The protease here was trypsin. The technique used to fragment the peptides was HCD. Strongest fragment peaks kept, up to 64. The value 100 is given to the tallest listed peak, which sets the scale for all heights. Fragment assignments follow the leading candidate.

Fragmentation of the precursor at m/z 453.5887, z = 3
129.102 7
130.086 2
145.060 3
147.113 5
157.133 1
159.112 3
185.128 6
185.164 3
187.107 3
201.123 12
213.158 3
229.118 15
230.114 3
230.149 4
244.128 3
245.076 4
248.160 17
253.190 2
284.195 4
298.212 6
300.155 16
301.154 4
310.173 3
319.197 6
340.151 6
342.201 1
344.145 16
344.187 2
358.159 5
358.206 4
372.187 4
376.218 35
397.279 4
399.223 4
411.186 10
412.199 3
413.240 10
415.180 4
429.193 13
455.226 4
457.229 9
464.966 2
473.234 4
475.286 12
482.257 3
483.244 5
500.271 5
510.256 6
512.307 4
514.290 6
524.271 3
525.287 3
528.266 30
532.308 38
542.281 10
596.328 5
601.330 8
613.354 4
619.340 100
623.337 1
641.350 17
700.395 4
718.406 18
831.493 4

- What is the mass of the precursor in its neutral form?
  The expression (m/z − 1.00728) × 3 evaluates to 1357.744 Da.

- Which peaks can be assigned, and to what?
  147.11 = y1 +K, 248.16 = y2 +T, 319.20 = y3 +A, 376.22 = y4 +G, 475.29 = y5 +V, 532.31 = y6 +G, 619.34 = y7 +S, 310.17 = y7++, 718.41 = y8 +V, 831.49 = y9 +L, 229.12 = b2 +VE, 344.15 = b3 +D, 457.23 = b4 +L, 528.27 = b5 +A, 641.35 = b6 +L, 129.10 = y1-H2O, 130.09 = y1-NH3, 230.15 = y2-H2O, 358.21 = y4-H2O, 601.33 = y7-H2O, 700.40 = y8-H2O, 510.26 = b5-H2O, 623.34 = b6-H2O, 201.12 = a2, 500.27 = a5, 613.35 = a6, 145.06 = int(SG), 157.13 = int(LA-CO), 159.11 = int(VS-CO), 185.13 = int(LA), 185.16 = int(LV-CO), 187.11 = int(VS), 213.16 = int(LV), 230.11 = int(GAT), 244.13 = int(VSG), 245.08 = int(ED), 284.20 = int(ALV), 298.21 = int(LAL), 300.16 = int(DLA), 340.15 = int(EDL-H2O), 358.16 = int(EDL), 397.28 = int(LALV), 413.24 = int(DLAL)

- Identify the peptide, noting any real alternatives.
  - VEDLALVSGVGATK, very strong, 99%

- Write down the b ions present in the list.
  b2, b3, b4, b5 and b6.

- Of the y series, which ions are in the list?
  y1, y2, y3, y4, y5, y6, y7, y8 and y9.